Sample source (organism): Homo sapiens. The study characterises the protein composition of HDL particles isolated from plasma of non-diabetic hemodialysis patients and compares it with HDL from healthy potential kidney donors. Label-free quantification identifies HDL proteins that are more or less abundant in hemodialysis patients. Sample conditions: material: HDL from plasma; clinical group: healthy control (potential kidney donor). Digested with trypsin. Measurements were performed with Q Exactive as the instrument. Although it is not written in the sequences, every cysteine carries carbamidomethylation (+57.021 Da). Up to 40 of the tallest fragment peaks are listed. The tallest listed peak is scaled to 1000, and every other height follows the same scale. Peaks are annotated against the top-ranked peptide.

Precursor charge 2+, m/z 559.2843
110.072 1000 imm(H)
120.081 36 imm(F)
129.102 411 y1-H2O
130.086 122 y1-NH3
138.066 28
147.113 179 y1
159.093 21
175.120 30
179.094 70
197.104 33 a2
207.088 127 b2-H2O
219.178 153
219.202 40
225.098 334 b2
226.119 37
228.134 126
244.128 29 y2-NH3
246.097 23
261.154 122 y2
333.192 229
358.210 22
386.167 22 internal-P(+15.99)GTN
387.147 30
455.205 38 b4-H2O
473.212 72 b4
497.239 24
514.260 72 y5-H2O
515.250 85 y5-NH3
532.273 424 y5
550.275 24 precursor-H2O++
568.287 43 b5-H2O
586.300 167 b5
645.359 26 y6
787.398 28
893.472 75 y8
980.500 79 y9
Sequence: HSTFIP(+15.99)GTNK
How sure: fair
Observed mass: 1116.554 Da